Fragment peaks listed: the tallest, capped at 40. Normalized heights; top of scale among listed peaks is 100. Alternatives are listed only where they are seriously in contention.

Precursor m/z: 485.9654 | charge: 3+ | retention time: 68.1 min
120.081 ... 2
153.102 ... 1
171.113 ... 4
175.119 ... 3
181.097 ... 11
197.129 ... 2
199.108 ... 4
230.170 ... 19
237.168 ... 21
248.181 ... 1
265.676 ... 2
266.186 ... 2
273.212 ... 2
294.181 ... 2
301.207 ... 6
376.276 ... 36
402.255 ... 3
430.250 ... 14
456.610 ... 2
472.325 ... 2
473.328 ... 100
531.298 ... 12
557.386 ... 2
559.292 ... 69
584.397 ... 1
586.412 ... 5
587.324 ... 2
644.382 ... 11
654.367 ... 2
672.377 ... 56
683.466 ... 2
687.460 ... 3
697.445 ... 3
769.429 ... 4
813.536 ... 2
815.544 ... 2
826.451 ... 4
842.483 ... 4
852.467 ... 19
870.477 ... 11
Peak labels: y1 = 376.276 | y2 = 473.328 | y2^2+ = 237.168 | y3 = 586.412 | y4 = 687.460 | b1 = 301.207 | b2 = 430.250 | b3 = 559.292 | b4 = 672.377 | b5 = 769.429 | b6 = 870.477 | b4-H2O = 654.367 | b6-H2O = 852.467 | a1 = 273.212 | a2 = 402.255 | a3 = 531.298 | a4 = 644.382 | a6 = 842.483 | PT-CO internal = 171.113 | PT-H2O internal = 181.097 | PT internal = 199.108 | cleaved tag = 230.170
Sequences that fit:
  [+229.1629]-AEELPTLPK[+229.1629]: 99%
Modified residues: a TMT 6/10/11-plex tag on the N-terminus and a TMT 6/10/11-plex tag on K9; Monoisotopic mass: 1454.8750 Da; Backbone bonds with an ion: 8 of 8; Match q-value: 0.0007; Protein: ORF (ORF, Q8I7Q1); Protein's organism: Drosophila melanogaster; Order not fixed by the main ion series: none

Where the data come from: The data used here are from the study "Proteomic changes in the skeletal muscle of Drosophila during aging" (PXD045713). Source organism: Drosophila melanogaster. Enzymatic digestion was performed using trypsin. Tandem mass spectra were obtained on Orbitrap Fusion by means of HCD fragmentation.